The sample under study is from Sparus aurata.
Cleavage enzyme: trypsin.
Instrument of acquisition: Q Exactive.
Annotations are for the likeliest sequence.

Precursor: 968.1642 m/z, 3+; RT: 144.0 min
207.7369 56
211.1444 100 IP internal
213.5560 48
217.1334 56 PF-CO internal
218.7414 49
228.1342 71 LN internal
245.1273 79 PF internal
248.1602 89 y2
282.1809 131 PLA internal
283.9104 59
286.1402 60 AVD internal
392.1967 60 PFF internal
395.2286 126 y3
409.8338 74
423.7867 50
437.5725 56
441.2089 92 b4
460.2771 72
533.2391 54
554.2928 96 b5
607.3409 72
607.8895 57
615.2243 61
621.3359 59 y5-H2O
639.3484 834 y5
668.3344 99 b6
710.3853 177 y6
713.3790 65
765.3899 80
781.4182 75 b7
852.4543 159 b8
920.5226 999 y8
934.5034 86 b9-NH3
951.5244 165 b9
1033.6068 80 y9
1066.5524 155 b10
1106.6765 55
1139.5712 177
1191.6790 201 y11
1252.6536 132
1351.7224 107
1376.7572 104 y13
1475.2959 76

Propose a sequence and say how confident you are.
TPNQLNLAVDVGC(cam)GSGQGTIPLAPFFTK
Posterior probability: 0.99
Not ruled out: n/a

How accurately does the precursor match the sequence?
Calculated m/z 968.1638 implies an error of +0.4 ppm.

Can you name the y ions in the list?
y2, y3, y5, y6, y8, y9, y11 and y13.